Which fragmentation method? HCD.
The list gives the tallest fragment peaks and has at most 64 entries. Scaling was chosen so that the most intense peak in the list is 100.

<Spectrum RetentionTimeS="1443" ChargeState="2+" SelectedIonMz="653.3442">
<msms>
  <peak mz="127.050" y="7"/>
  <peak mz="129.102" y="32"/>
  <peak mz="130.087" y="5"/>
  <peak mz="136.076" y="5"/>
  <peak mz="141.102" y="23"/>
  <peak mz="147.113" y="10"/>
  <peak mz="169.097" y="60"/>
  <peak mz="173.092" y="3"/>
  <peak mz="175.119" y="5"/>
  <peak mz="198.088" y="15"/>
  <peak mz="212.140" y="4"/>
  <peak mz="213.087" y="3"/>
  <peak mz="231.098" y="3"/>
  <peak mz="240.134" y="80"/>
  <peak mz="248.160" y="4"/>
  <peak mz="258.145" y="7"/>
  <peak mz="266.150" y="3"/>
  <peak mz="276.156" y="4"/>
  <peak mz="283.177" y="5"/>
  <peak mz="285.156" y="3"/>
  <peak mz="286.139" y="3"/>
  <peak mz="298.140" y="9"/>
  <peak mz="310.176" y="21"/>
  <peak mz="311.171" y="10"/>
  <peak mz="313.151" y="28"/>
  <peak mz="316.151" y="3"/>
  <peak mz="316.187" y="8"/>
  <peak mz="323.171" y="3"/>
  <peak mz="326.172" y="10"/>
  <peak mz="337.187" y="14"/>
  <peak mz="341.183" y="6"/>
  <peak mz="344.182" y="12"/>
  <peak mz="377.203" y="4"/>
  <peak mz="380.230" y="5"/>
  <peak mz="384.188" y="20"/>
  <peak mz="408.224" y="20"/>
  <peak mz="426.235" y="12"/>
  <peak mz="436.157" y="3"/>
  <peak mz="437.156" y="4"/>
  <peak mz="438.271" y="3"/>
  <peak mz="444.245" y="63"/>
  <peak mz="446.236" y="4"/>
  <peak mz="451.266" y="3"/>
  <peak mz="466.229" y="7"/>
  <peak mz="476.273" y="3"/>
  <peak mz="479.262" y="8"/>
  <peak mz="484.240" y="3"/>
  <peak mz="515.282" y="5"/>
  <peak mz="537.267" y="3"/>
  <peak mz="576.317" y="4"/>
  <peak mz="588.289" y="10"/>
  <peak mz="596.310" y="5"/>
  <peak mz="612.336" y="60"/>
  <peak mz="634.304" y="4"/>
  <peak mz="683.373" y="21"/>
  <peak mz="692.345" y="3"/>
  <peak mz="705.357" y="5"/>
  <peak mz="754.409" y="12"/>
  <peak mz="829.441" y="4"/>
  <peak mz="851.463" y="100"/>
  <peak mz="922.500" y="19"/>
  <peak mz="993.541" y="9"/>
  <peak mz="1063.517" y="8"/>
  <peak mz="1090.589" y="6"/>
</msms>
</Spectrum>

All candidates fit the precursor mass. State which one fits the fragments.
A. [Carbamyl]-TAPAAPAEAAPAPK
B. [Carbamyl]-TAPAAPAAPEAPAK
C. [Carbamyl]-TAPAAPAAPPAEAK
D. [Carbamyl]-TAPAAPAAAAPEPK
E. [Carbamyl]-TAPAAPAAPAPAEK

It is E, [Carbamyl]-TAPAAPAAPAPAEK. Matching b and y ions: 10 for A, 12 for B, 12 for C, 11 for D and 14 for E.

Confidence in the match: confident
Assignments: 129.10: y_1-H2O, 130.09: y_1-NH3, 141.10: internal AP-CO, 147.11: y_1, 169.10: internal AP, 198.09: b_2-H2O, 240.13: internal APA, 258.15: y_2-H2O, 266.15: internal PAP, 276.16: y_2, 285.16: a_3, 298.14: internal PAE, 311.17: internal APAA, 313.15: b_3, 337.19: internal PAAP, 384.19: b_4, 408.22: internal PAAPA, 426.24: y_9^2, 444.25: y_4, 466.23: internal PAPAE, 479.26: internal PAAPAA, 515.28: y_5, 612.34: y_6, 683.37: y_7, 754.41: y_8, 851.46: y_9, 922.50: y_10, 993.54: y_11, 1090.59: y_12